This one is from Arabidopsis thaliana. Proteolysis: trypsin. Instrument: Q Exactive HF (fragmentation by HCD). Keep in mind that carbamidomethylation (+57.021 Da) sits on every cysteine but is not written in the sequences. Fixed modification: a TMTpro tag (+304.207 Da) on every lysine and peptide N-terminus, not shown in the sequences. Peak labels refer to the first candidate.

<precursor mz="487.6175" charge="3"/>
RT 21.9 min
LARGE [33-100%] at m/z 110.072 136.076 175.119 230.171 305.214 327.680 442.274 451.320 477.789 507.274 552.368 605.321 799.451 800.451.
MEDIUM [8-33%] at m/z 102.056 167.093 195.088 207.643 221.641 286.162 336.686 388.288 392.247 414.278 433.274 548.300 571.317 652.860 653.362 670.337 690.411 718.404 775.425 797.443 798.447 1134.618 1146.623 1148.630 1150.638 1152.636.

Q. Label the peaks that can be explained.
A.
- y1, 175.119
- y5++, 477.789
- b1, 392.247
- b2, 507.274
- b3, 670.337
- Y immonium, 136.076
- tag ion, 305.214

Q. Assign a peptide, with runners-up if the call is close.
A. SDYPSKR (fairly high)

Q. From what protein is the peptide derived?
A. Protochlorophyllide reductase A, chloroplastic (PORA, Q42536), residues 220 to 226 (shared; other genes: 5).

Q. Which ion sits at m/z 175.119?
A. mz=175.119; ion=y1; description=the last residue (R), charge 1+

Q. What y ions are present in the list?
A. y1 and y5.

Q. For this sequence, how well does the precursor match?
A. m/z calculated: 487.6166. Resulting error: +1.8 ppm.